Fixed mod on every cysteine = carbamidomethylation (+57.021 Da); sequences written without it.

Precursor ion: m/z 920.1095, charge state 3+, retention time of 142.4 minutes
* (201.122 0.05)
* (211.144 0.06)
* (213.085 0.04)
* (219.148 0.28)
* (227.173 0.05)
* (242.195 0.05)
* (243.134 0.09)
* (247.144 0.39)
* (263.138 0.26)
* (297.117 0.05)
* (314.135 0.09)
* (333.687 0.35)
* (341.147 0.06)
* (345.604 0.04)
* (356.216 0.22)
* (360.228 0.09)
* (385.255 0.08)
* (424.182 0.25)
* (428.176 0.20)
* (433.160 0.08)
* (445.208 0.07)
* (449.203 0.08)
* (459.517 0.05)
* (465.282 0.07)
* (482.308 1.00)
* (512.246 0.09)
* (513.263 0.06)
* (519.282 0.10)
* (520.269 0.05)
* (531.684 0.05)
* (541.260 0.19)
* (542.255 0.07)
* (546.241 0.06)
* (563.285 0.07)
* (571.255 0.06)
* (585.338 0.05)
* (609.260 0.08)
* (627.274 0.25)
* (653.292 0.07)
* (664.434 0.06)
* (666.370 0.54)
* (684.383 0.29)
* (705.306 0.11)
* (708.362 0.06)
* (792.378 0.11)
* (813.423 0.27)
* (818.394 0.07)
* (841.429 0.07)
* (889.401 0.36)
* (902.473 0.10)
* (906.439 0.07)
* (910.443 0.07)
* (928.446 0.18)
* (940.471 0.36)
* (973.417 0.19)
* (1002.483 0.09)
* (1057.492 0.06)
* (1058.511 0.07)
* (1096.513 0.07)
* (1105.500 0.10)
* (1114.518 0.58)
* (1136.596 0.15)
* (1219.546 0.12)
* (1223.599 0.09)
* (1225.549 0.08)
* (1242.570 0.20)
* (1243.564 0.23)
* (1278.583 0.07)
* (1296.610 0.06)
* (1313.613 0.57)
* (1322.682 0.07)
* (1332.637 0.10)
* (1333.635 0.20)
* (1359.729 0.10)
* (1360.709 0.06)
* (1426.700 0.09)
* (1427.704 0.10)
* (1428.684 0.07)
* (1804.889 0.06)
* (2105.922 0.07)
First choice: VFLTDTDPSENLIAQGEDEW(ox)PPLR
Estimated confidence: 0.90
Alternative assignments: none close
Modified residues: oxidation on W20; Chemical formula: C122H184N30O43; Theoretical neutral mass: 2757.3134 Da; Mass error: -2.4 ppm; Share of listed intensity explained: 50%; Protein: LLGL scribble cell polarity complex component 2 (Llgl2, Q3TJ91); Protein's organism: Mus musculus; Order taken from the database: V1-F2, T4-D7, P8-E10, P22-R24
Peaks accounted for:
y3	385.26
y4	482.31
y5	684.38
y6	813.42
y7	928.45
y8	1057.49
y9	1114.52
y10	1242.57
y11	1313.61
y12	1426.70
b2	247.14
b3	360.23
b7	792.38
b10	1105.50
b11	1219.55
b12	1332.64
y4-NH3	465.28
y7-H2O	910.44
y9-H2O	1096.51
y10-NH3	1225.55
b13-H2O	1427.70
b13-NH3	1428.68
a2	219.15
PL internal	211.14
DP internal	213.09
TDP internal	314.14
PSEN internal	428.18
TDTD internal	433.16
PSENL internal	541.26
y10 13C	1243.56

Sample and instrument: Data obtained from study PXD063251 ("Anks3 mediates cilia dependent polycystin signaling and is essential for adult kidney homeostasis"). The sample derives from Mus musculus. The study asks how Anks3 mediates cilia-dependent polycystin signaling in the kidney. Anks3 was immunoprecipitated from primary kidney cell cultures of an inducible Pkd1 conditional mouse line, with (Pkd1 knockout) or without (wild type) in vitro doxycycline induction, three mice each. The Anks3 interactors and phosphorylation changes were compared by label-free proteomics. Experimental condition: strain: Pkd1 flox/flox; Pax8rtTA; TetOCre; material: primary kidney cell culture; extract: anti-Anks3 immunoprecipitate, 75 kDa gel band. Proteolysis: trypsin. These spectra were measured on Q Exactive Plus.